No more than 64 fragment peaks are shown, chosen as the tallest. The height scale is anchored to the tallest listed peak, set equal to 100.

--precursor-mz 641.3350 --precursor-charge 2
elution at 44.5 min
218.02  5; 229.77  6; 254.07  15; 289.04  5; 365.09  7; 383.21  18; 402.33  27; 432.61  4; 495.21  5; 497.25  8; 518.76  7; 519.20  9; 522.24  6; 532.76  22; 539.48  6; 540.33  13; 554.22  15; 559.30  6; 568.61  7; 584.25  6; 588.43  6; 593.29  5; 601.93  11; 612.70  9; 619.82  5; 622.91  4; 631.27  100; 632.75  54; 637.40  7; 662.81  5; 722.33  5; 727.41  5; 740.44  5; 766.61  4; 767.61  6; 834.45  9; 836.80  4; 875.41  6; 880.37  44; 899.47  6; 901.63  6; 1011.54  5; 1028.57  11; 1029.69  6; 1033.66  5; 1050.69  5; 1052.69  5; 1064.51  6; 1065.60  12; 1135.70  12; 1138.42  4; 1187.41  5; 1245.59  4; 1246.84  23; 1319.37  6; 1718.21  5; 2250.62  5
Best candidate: RPEGVPEDLAAK (confidence 0.99)
Modified residues: none
Elemental formula: C55H92N16O19
Calculated monoisotopic mass: 1280.6725 Da
Matched intensity: 45%
Cleavages seen: 7 of 11
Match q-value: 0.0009
Source protein: enoyl-CoA hydratase (dnm_055620, A0A975BPW0)
Residues: 603-614
Assigned peaks:
632.75 → precursor-H2O 2+
880.37 → b8
402.33 → y4
532.76 → b10 2+
383.21 → b3
554.22 → y11-H2O 2+
254.07 → b2
1135.70 → b11
1028.57 → y10
497.25 → b9 2+
365.09 → b3-H2O
1029.69 → y10 M+1
539.48 → b5
1064.51 → b10
522.24 → b5-NH3
899.47 → y9
289.04 → y3
1011.54 → y10-NH3
218.02 → y2

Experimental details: Organism of origin: Desulfonema magnum str. Montpellier. Enzyme used for proteolysis: trypsin. The mass spectrometer was Bruker Daltonics amaZon series. Low-resolution MS/MS; allow 0.5 m/z on fragment masses.